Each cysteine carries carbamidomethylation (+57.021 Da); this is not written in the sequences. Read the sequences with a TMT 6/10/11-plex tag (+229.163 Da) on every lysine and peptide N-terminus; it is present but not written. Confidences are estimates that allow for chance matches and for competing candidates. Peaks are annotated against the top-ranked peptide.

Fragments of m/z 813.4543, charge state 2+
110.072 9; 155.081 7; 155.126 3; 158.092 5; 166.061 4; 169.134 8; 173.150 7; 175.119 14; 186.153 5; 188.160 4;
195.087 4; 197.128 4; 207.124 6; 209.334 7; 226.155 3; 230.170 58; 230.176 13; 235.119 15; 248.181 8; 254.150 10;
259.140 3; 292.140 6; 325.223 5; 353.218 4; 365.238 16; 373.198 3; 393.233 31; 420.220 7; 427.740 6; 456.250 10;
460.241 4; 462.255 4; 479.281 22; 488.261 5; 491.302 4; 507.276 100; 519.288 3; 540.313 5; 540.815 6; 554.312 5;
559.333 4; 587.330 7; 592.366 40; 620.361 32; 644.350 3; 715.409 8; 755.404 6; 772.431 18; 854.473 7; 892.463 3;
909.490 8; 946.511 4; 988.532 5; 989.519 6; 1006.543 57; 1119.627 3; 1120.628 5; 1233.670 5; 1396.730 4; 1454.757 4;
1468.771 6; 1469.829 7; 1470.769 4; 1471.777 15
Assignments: 110.072 [immonium H] | 155.081 [internal-GP] | 158.092 [y(1)-NH3] | 169.134 [internal-PV-CO] | 175.119 [y(1)] | 195.087 [internal-HG] | 197.128 [internal-PV] | 207.124 [internal-PH-CO] | 230.170 [intact tag] | 235.119 [internal-PH] | 254.150 [internal-GPV] | 259.140 [y(2)-NH3] | 292.140 [internal-PHG] | 353.218 [internal-GPVV] | 365.238 [a(1)] | 393.233 [b(1)] | 420.220 [y(4)] | 456.250 [b(6)++] | 479.281 [a(2)] | 488.261 [internal-PHGPV] | 507.276 [b(2)] | 519.288 [y(5)] | 554.312 [b(8)++] | 587.330 [internal-PHGPVV] | 592.366 [a(3)] | 620.361 [b(3)] | 715.409 [y(7)] | 755.404 [y(8)-NH3] | 772.431 [y(8)] | 854.473 [b(5)] | 892.463 [y(9)-NH3] | 909.490 [y(9)] | 988.532 [y(10)-H2O] | 989.519 [y(10)-NH3] | 1006.543 [y(10)] | 1119.627 [y(11)] | 1120.628 [y(11) iso1] | 1233.670 [y(12)]
Possible peptides:
- YNIPHGPVVGSTR, 99%
Mods: only the fixed ones
Chemical formula: C70[13C]4H117N20[15N]O20
Theoretical neutral mass: 1624.8888 Da
Precursor error: +3.2 ppm
Cleavages seen: 9 of 12
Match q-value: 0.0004
Source protein: Emerin (EMD, P50402)
Neutral mass: 1624.894 Da
Stretches of unproven order: P7-V8, G10-T12

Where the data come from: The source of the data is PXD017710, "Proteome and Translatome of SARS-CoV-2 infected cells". The sample was sourced from Homo sapiens. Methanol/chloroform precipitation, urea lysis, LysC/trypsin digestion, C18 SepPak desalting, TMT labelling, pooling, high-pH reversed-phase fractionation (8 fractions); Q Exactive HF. Conditions of this sample: run type: fraction series; material: cells; fraction: 5. The peptides result from digestion with trypsin. Fragmentation by HCD; spectra measured on Q Exactive HF.